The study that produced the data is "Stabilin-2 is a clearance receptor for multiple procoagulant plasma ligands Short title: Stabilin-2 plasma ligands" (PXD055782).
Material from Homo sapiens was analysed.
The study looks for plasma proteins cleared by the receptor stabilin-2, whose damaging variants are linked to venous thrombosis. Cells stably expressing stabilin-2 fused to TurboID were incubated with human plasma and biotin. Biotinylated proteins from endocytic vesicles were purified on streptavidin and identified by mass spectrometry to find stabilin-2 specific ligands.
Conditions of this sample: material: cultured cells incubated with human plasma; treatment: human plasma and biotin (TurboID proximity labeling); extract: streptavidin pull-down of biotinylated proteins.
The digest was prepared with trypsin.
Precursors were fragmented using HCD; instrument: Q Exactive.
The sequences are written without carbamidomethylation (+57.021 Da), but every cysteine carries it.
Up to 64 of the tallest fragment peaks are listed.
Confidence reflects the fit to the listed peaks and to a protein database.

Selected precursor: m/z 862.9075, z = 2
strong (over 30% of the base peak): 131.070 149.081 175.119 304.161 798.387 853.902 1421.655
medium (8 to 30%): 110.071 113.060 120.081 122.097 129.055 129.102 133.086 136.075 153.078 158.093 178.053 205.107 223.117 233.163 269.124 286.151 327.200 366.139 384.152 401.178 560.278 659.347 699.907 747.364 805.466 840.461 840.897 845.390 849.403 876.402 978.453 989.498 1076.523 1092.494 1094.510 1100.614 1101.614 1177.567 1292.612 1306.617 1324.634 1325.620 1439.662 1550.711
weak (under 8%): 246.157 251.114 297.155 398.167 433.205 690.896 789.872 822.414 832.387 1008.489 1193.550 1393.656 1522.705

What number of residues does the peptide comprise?
14 amino acid residues.

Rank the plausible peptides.
ERDFTSLENTVEER - 0.99

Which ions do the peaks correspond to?
F immonium (120.081) | y1-17 (158.093) | y1 (175.119) | b2-17 (269.124) | b2 (286.151) | y2 (304.161) | b3-17 (384.152) | b3 (401.178) | y3 (433.205) | y6 (747.364) | y13-17(2+) (789.872) | y13(2+) (798.387) | b7-17 (832.387) | b7 (849.403) | prec-18(2+) (853.902) | y7 (876.402) | b8 (978.453) | y8 (989.498) | y9 (1076.523) | b9 (1092.494) | y10 (1177.567) | b10 (1193.550) | b11 (1292.612) | y11-18 (1306.617) | y11 (1324.634) | a12 (1393.656) | b12 (1421.655) | y12 (1439.662)

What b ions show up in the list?
b2, b3, b7, b8, b9, b10, b11 and b12.